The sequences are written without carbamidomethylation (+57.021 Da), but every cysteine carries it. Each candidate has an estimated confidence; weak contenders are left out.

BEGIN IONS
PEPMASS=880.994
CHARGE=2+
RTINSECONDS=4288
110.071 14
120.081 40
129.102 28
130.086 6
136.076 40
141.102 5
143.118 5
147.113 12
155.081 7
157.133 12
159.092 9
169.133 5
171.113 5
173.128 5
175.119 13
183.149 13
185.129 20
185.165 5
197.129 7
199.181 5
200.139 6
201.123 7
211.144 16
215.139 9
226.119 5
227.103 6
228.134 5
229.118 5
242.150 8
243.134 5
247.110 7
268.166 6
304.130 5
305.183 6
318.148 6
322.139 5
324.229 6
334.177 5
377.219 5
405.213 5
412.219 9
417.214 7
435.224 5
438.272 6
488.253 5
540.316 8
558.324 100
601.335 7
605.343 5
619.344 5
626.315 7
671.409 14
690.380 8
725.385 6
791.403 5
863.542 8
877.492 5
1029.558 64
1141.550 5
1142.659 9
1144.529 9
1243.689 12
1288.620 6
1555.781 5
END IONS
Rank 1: IALGYTLPELTNAVTGK
How sure: 90%
Modifications: none
Chemical formula: C80H133N19O25
Calculated mass: 1759.9720 Da
Matched intensity: 37%
Bonds covered: 7 of 16
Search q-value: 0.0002
Neutral mass: 1759.973 Da
Order not fixed by the main ion series: I1-A2, L3-Y5, P8-L10, T11-V14, T15-G16
Fragment annotation:
* 129.102 = y1-H2O
* 130.086 = y1-NH3
* 136.076 = Imm-Y
* 147.113 = y1
* 157.133 = a2
* 185.129 = b2
* 242.150 = int. ALG
* 304.130 = int. GYT-H2O
* 305.183 = y3
* 322.139 = int. GYT
* 334.177 = int. LGY
* 405.213 = int. ALGY
* 435.224 = int. LGYT
* 601.335 = b6-H2O
* 619.344 = b6
* 626.315 = int. PELTNA
* 690.380 = y7
* 1029.558 = y10
* 1243.689 = y12

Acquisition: Cleavage enzyme: trypsin. The instrument in this experiment was Orbitrap Exploris 480; ions were fragmented by HCD.